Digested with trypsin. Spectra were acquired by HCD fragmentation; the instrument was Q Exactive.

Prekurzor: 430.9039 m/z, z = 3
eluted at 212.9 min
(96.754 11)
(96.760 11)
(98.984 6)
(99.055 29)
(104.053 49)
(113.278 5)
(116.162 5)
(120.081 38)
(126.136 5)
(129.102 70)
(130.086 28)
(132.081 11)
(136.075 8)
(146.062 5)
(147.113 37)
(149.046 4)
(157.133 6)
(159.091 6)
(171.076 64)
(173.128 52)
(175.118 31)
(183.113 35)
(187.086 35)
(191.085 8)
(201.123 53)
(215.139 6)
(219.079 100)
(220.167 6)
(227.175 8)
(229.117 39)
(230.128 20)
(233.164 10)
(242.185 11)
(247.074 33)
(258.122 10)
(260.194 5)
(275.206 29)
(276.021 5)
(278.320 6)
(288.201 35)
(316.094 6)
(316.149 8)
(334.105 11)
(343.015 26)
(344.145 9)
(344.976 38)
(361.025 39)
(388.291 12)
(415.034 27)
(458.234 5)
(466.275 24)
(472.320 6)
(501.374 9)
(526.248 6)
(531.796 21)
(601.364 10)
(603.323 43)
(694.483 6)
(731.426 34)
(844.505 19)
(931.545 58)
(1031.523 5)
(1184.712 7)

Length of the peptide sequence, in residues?
Peptide length = 11 residues.

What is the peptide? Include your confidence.
IDMSLDDIIKK 99%

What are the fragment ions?
104.053  Imm-M
129.102  y1-H2O
130.086  y1-NH3
147.113  y1
201.123  a2
229.117  b2
275.206  y2
316.094  internal DMS-H2O
316.149  internal SLD
334.105  internal DMS
344.145  internal LDD
388.291  y3
466.275  y8++
501.374  y4
531.796  y9++
731.426  y6
844.505  y7
931.545  y8

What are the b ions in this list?
b2.

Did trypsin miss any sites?
Count: 1. Location: after K10.

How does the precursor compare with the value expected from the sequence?
By calculation the m/z is 430.9040, which means an error of -0.2 ppm.

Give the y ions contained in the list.
y1, y2, y3, y4, y6, y7, y8 and y9.